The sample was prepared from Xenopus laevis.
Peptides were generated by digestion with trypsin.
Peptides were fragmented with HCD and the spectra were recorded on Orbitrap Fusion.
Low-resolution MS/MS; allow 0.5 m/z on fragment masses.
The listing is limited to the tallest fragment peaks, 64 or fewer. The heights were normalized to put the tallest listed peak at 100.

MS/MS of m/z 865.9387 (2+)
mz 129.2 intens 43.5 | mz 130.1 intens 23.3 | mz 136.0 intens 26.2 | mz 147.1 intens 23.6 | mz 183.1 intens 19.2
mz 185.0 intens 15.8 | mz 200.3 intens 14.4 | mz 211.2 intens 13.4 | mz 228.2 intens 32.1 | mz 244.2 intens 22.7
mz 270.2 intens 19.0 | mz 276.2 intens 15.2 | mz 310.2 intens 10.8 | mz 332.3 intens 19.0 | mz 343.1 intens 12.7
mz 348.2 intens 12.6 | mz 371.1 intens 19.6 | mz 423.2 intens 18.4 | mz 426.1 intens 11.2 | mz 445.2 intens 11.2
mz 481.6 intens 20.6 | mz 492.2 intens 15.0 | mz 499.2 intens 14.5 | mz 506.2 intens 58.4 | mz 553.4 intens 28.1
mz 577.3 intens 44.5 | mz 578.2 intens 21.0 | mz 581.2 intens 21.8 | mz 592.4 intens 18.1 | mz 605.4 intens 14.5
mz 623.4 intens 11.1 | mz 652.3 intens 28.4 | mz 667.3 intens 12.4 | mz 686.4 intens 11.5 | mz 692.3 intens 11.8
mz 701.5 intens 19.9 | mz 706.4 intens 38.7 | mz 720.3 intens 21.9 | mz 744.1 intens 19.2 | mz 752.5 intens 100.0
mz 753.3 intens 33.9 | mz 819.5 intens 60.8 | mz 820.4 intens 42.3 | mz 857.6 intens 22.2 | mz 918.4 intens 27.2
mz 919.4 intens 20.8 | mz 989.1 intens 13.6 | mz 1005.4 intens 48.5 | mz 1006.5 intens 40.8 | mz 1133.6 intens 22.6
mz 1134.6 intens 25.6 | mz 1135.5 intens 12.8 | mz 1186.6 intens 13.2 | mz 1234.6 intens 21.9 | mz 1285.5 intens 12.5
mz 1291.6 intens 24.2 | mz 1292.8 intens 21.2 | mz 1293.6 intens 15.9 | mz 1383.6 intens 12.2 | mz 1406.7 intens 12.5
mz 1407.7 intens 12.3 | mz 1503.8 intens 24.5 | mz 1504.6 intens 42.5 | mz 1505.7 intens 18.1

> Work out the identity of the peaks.
506.2 -> y4; 577.3 -> y5; 706.4 -> y6; 819.5 -> y7; 918.4 -> y8; 1005.4 -> y9; 1133.6 -> y10; 1234.6 -> y11; 1291.6 -> y12; 1406.7 -> y13; 1503.8 -> y14; 752.5 -> y14++; 211.2 -> b2-NH3; 423.2 -> b4-NH3; 581.2 -> b6-NH3; 228.2 -> b2 or y2-H2O; 136.0 -> immonium Y; 578.2 -> y5 iso1; 1292.8 -> y12 iso1; 1407.7 -> y13 iso1

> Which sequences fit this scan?
1. INPDGTQSVIEAPYAR (very high)

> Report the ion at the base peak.
The ion y14++ gives the peak at m/z 752.5; it corresponds to the last 14 residues (PDGTQSVIEAPYAR), charge 2+.

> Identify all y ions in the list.
y4, y5, y6, y7, y8, y9, y10, y11, y12, y13 and y14.